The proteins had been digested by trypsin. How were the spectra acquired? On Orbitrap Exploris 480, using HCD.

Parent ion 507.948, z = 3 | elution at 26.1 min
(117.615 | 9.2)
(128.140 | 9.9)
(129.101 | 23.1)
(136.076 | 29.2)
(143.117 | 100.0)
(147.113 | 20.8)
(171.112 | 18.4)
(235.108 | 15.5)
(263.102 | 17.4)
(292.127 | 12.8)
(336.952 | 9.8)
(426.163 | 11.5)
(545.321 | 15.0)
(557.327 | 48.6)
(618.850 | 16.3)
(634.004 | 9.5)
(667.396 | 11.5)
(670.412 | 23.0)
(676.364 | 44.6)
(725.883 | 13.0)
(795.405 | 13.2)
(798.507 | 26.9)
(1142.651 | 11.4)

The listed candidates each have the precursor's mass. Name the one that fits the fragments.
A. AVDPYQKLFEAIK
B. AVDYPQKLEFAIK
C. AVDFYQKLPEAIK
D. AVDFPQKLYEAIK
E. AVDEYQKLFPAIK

Pick C, AVDFYQKLPEAIK. In terms of matched b and y ions, the counts are 4 for A, 4 for B, 8 for C, 5 for D and 4 for E.

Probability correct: 0.99
Fragment annotation:
* 129.101 = y1-H2O
* 136.076 = Y immonium
* 143.117 = a2
* 147.113 = y1
* 171.112 = b2
* 235.108 = int(DF-CO)
* 263.102 = int(DF)
* 292.127 = int(YQ)
* 426.163 = int(DFY)
* 545.321 = y9++
* 557.327 = y5
* 618.850 = y10++
* 670.412 = y6
* 676.364 = y11++
* 798.507 = y7